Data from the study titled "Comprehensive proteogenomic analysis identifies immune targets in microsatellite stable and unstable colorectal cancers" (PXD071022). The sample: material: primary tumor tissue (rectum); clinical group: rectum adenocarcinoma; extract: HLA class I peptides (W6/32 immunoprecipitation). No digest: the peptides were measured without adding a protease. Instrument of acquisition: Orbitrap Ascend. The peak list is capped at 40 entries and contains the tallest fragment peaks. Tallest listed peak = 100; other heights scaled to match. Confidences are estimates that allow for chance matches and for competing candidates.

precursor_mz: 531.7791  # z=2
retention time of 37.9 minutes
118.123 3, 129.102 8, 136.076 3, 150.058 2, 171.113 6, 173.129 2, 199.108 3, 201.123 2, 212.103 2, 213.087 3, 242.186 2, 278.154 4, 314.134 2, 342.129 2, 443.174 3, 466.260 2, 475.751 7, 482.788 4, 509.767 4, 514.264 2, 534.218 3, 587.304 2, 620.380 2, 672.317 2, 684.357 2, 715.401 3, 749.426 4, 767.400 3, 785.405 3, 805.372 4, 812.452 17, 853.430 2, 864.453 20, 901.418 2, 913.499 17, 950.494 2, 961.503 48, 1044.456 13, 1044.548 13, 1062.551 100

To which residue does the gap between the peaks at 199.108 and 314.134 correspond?
Observed 115.026, residue mass 115.027, matched to aspartate (D).

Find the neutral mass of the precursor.
It is 1061.544 Da, since (m/z − 1.00728) × 2 gives that value.

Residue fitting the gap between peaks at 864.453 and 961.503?
The interval measures 97.050 and matches proline (P), residue mass 97.053.

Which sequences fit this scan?
TPDETKLKM
Conf.: 0.99

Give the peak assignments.
| m/z | ion |
|---|---|
| 150.058 | y1 |
| 171.113 | a2 |
| 199.108 | b2 |
| 278.154 | y2 |
| 314.134 | b3 |
| 342.129 | int. PDE |
| 443.174 | b4 |
| 620.380 | y5 |
| 672.317 | b6 |
| 684.357 | int. PDETKL |
| 749.426 | y6 |
| 767.400 | b7-H2O |
| 785.405 | b7 |
| 864.453 | y7 |
| 913.499 | b8 |
| 961.503 | y8 |
| 1062.551 | p |

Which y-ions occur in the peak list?
y1, y2, y5, y6, y7 and y8.

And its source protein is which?
Transformation/transcription domain-associated protein (TRRAP, Q9Y4A5), residues 33 to 41.